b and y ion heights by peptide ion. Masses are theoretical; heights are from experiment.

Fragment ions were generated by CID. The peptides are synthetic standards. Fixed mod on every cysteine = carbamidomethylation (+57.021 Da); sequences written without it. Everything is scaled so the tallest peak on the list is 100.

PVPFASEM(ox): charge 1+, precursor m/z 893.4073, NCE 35
796.355 : 1 = y7
728.361 : 11 = b7
697.286 : 100 = y6
599.319 : 4 = b6
512.287 : 8 = b5
453.165 : 3 = y4
441.250 : 2 = b4
382.128 : 2 = y3

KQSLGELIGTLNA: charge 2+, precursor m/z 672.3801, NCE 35
1140.662 : 40 = b11
1087.599 : 4 = y11
1027.578 : 23 = b10
1000.567 : 3 = y10
926.531 : 8 = b9
887.483 : 8 = y9
869.509 : 100 = b8
830.462 : 2 = y8
756.425 : 30 = b7
701.419 : 13 = y7
643.341 : 16 = b6
627.856 : 29 = b12 2+
588.335 : 21 = y6
570.835 : 8 = b11 2+
514.298 : 8 = b5
475.251 : 27 = y5
457.277 : 16 = b4
418.230 : 2 = y4
344.193 : 2 = b3
317.182 : 7 = y3
257.161 : 1 = b2
204.098 : 4 = y2

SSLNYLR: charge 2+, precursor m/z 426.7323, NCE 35
765.425 : 4 = y6
678.393 : 100 = y5
565.309 : 97 = y4
451.266 : 35 = y3
402.198 : 13 = b4
383.216 : 9 = y6 2+
339.700 : 46 = y5 2+
288.203 : 30 = y2
175.119 : 39 = y1

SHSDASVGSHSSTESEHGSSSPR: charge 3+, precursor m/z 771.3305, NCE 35
1585.636 : 2 = b16
1347.577 : 3 = y13
1260.545 : 3 = y12
1173.513 : 3 = y11
1072.465 : 3 = y10
1044.447 : 100 = y21 2+
1000.931 : 42 = y20 2+
965.407 : 1 = b10
943.423 : 28 = y9
907.899 : 17 = y18 2+
890.362 : 4 = b18 2+
864.383 : 10 = y17 2+
861.851 : 7 = b17 2+
856.391 : 2 = y8
828.348 : 2 = b9
814.848 : 27 = y16 2+
793.322 : 3 = b16 2+
786.338 : 2 = y15 2+
742.822 : 15 = y14 2+
741.316 : 6 = b8
728.800 : 3 = b15 2+
727.348 : 8 = y7
685.284 : 4 = b14 2+
684.295 : 4 = b7
674.292 : 6 = y13 2+
630.776 : 2 = y12 2+
590.289 : 12 = y6
585.226 : 3 = b6
533.268 : 2 = y5
498.194 : 4 = b5
472.215 : 1 = y9 2+
446.236 : 1 = y4
427.157 : 2 = b4
364.178 : 2 = y7 2+
359.204 : 2 = y3
225.098 : 5 = b2

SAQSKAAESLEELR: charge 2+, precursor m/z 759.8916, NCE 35
1360.707 : 1 = y12
1344.664 : 4 = b13
1232.648 : 18 = y11
1231.580 : 9 = b12
1145.616 : 15 = y10
1102.537 : 5 = b11
1017.521 : 100 = y9
973.495 : 5 = b10
946.484 : 57 = y8
875.447 : 24 = y7
860.411 : 3 = b9
773.379 : 7 = b8
746.404 : 34 = y6
716.376 : 8 = y13 2+
680.857 : 13 = y12 2+
672.836 : 6 = b13 2+
659.372 : 8 = y5
644.336 : 8 = b7
616.828 : 14 = y11 2+
616.294 : 2 = b12 2+
573.299 : 23 = b6
546.288 : 7 = y4
502.262 : 7 = b5
487.251 : 2 = b10 2+
473.746 : 2 = y8 2+
430.709 : 1 = b9 2+
417.246 : 8 = y3
374.167 : 9 = b4
288.203 : 14 = y2
287.135 : 4 = b3